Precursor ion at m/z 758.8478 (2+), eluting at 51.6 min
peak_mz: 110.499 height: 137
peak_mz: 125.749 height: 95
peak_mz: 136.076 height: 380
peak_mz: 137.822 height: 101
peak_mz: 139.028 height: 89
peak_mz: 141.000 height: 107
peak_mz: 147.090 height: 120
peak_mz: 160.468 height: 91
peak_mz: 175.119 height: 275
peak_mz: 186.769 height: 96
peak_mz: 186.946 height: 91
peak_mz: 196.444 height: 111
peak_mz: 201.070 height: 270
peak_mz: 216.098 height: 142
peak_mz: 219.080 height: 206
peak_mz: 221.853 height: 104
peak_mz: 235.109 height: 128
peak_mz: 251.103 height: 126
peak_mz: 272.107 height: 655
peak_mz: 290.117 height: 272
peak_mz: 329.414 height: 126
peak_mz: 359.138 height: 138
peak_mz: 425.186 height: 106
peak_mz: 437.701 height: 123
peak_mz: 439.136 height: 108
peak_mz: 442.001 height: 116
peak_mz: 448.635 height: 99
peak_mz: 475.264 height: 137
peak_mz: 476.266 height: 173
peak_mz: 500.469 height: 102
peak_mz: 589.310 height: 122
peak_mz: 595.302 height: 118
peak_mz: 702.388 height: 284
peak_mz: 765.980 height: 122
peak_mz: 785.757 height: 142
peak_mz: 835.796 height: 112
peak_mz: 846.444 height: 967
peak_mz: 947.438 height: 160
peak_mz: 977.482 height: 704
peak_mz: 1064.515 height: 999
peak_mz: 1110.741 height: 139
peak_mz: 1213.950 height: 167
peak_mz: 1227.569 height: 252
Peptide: MSAYSMSGGAVSGGVR, very strong
Molecular formula: C61H101N19O22S2 | Monoisotopic mass: 1515.6810 Da | Share of listed intensity explained: 62% | Cleavages seen: 8 of 15 | Precursor neutral mass: 1515.681 Da
Fragment assignments: 136.076 [immonium Y] | 175.119 [y(1)] | 201.070 [b(2)-H2O] | 219.080 [b(2)] | 235.109 [internal AY] | 251.103 [internal YS] | 272.107 [b(3)-H2O] | 290.117 [b(3)] | 475.264 [y(5)] | 702.388 [y(8)] | 846.444 [y(10)] | 977.482 [y(11)] | 1064.515 [y(12)] | 1227.569 [y(13)]

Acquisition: The analysed material came from Sparus aurata. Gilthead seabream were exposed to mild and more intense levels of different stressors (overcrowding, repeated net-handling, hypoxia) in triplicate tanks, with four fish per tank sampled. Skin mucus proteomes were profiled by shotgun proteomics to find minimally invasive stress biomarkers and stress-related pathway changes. Experimental condition: material: skin mucus; treatment: hypoxia. Peptides were produced with trypsin as the protease. The mass spectrometer used for acquisition was Q Exactive.